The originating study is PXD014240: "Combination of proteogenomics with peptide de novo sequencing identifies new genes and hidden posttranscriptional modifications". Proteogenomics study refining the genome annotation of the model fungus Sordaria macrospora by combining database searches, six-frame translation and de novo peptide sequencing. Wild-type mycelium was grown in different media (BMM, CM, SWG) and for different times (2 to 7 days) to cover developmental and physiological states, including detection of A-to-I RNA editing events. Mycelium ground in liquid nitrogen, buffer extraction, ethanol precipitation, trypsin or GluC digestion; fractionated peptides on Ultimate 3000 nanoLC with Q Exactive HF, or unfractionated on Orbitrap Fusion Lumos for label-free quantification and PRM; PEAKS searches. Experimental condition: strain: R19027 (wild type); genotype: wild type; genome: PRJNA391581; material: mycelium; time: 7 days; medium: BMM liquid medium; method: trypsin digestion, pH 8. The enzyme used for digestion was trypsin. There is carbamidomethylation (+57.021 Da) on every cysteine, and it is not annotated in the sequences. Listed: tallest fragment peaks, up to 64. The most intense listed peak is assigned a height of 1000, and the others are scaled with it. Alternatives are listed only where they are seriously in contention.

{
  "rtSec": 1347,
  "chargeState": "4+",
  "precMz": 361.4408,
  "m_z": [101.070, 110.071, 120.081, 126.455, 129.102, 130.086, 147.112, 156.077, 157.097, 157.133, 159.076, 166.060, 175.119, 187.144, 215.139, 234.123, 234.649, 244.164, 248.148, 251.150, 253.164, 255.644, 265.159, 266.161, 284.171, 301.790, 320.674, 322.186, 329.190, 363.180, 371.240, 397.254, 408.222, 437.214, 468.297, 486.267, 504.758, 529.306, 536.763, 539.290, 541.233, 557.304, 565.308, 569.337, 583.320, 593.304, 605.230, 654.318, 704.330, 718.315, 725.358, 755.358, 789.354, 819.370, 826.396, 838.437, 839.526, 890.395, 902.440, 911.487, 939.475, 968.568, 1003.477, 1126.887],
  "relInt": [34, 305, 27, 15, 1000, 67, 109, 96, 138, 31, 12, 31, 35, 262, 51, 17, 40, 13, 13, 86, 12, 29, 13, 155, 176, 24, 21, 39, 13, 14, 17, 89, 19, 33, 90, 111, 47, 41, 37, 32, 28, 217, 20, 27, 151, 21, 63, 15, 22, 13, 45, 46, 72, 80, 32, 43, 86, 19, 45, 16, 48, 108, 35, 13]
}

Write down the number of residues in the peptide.
It contains 13 residues.

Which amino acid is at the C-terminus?
Residue: lysine (K).

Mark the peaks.
129.102 = a2+, 110.071 = imm. H, 187.144 = internal TI-CO, 284.171 = y2+, 266.161 = y2-H2O+, 583.320 = y5+, 157.097 = b2+, 486.267 = internal TIRD, 147.112 = y1+, 468.297 = y4+, 397.254 = y3+, 251.150 = internal IH, 130.086 = y1-NH3+, 215.139 = internal TI, 234.649 = y4++, 322.186 = internal AIH, 536.763 = y9++, 437.214 = internal DAIH, 593.304 = y10++, 565.308 = y5-H2O+, 371.240 = internal TIR

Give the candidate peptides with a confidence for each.
GVTIRDAM(+15.99)DAIHK - firm, 99%

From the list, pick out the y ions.
y1, y2, y3, y4, y5, y9 and y10.

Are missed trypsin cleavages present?
The sequence shows 1: after R5.

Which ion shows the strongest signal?
The annotation at m/z 129.102 is a2+, which stands for the first 2 residues (GV), charge 1+, minus CO.